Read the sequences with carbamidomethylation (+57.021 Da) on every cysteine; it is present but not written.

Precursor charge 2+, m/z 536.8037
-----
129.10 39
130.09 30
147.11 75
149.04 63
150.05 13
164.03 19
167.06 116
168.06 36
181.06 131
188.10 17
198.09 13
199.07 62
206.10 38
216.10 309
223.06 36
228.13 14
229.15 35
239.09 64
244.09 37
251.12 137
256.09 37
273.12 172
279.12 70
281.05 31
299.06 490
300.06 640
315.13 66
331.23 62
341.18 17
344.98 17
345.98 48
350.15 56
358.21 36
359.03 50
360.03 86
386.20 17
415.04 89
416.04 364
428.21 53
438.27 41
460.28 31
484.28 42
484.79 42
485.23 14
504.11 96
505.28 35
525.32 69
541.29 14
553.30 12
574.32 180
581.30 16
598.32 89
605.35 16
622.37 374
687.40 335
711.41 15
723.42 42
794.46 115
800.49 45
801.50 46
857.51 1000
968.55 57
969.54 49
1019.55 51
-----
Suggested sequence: SQGLINEAIK
Posterior probability: 0.99
Monoisotopic mass: 1071.5924 Da; Intensity explained: 42%; Bonds covered: 7 of 9; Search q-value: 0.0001; Precursor neutral mass: 1071.593 Da
Fragment annotation:
-----
129.10 39 y1-H2O
130.09 30 y1-NH3
147.11 75 y1
149.04 63 ?
150.05 13 ?
164.03 19 ?
167.06 116 ?
168.06 36 ?
181.06 131 ?
188.10 17 a2
198.09 13 b2-H2O
199.07 62 b2-NH3
206.10 38 ?
216.10 309 b2
223.06 36 ?
228.13 14 ?
229.15 35 ?
239.09 64 ?
244.09 37 ?
251.12 137 ?
256.09 37 b3-NH3
273.12 172 b3
279.12 70 ?
281.05 31 ?
299.06 490 ?
300.06 640 ?
315.13 66 int. NEA
331.23 62 y3
341.18 17 ?
344.98 17 ?
345.98 48 ?
350.15 56 ?
358.21 36 a4
359.03 50 ?
360.03 86 ?
386.20 17 b4
415.04 89 ?
416.04 364 ?
428.21 53 int. INEA
438.27 41 ?
460.28 31 y4
484.28 42 y9-H2O++
484.79 42 y9-H2O++ M+1
485.23 14 ?
504.11 96 ?
505.28 35 ?
525.32 69 ?
541.29 14 ?
553.30 12 ?
574.32 180 y5
581.30 16 ?
598.32 89 ?
605.35 16 ?
622.37 374 ?
687.40 335 y6
711.41 15 ?
723.42 42 ?
794.46 115 ?
800.49 45 y7
801.50 46 y7 M+1
857.51 1000 y8
968.55 57 y9-NH3
969.54 49 ?
1019.55 51 ?
-----

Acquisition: Species in the dataset: Spodoptera frugiperda and Trichoplusia ni. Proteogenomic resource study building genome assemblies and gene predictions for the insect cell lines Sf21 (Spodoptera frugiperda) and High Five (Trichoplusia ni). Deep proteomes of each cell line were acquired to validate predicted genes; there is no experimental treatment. Conditions of this sample: strain: High Five; material: cells; extract: tryptic peptides, high pH reversed-phase prefractionated; method: MaxQuant Andromeda peak list, HCD FTMS. The proteins underwent trypsin digestion. Multiply charged fragments may be listed at their singly charged m/z, since the data were charge-deconvoluted.